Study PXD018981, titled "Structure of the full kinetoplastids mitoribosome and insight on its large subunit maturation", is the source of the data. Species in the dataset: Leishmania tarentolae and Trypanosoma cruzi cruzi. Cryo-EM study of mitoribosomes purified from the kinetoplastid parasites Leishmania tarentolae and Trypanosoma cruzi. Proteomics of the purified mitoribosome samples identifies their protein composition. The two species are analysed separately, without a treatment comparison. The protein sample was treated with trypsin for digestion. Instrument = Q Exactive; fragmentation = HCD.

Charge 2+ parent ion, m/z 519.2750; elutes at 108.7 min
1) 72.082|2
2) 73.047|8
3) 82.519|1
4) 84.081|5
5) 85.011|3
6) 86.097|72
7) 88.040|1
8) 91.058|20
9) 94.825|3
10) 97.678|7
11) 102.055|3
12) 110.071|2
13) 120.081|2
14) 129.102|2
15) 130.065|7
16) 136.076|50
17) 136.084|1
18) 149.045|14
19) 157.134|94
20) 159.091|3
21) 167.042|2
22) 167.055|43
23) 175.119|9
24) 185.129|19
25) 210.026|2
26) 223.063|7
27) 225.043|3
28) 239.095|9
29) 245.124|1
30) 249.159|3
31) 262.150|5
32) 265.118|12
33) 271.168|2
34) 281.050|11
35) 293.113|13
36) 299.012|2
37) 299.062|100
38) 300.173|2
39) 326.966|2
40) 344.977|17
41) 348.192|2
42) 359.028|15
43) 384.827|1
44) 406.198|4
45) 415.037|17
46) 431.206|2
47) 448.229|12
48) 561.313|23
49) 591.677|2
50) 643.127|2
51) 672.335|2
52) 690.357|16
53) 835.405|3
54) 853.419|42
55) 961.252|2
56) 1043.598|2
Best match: AIYELWSR
P(correct): 99%
Formula: C49H72N12O13
Theoretical neutral mass: 1036.5342 Da
Mass error: +1.2 ppm
Explained intensity: 55%
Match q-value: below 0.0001
Protein: Uncharacterized protein (LtaPh_2822600, A0A640KM97)
Residues: 95-102
Species: Leishmania tarentolae
Measured neutral mass: 1036.535 Da
Residues whose order the peaks leave open: A1-I2
Labelled peaks:
| m/z | ion |
|---|---|
| 86.097 | immonium L/I |
| 102.055 | immonium E |
| 136.076 | immonium Y |
| 157.134 | a2 |
| 159.091 | immonium W |
| 175.119 | y1 |
| 185.129 | b2 |
| 245.124 | y2-17 |
| 262.150 | y2 |
| 265.118 | int(YE-28) |
| 293.113 | int(YE) |
| 300.173 | int(LW) |
| 348.192 | b3 |
| 406.198 | int(IYE) |
| 431.206 | y3-17 |
| 448.229 | y3 |
| 561.313 | y4 |
| 690.357 | y5 |
| 835.405 | y6-18 |
| 853.419 | y6 |